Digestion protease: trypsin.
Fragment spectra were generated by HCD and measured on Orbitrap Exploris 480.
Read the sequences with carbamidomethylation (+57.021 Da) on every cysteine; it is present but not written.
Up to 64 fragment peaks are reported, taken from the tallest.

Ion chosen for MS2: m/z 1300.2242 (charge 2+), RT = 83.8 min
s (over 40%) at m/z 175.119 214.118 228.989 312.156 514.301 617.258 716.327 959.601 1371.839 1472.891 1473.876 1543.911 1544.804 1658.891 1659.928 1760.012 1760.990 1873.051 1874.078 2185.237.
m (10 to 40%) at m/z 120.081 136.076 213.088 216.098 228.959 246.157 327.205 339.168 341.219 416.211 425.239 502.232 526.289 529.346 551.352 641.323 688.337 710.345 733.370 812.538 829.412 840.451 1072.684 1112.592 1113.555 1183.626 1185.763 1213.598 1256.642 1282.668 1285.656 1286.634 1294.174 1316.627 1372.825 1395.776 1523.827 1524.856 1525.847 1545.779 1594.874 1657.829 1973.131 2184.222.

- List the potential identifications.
  VTNTPDVLTDATADLIFGLLLAVAR
Match probability: 99%

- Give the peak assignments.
  m/z 175.119: y1
m/z 246.157: y2
m/z 529.346: y5
m/z 812.538: y8
m/z 959.601: y9
m/z 1072.684: y10
m/z 1185.763: y11
m/z 1371.839: y13
m/z 1472.891: y14
m/z 1543.911: y15
m/z 1760.012: y17
m/z 1873.051: y18
m/z 416.211: b4
m/z 840.451: b8
m/z 2184.222: b21
m/z 710.345: b7-NH3
m/z 312.156: int PDV
m/z 425.239: int PDVL
m/z 526.289: int PDVLT
m/z 120.081: F immonium
m/z 2185.237: b21 13C

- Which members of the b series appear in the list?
  b4, b8 and b21.

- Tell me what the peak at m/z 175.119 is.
  The peak at m/z 175.119 belongs to y1, i.e. the last residue (R), charge 1+.

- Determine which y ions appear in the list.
  y1, y2, y5, y8, y9, y10, y11, y13, y14, y15, y17 and y18.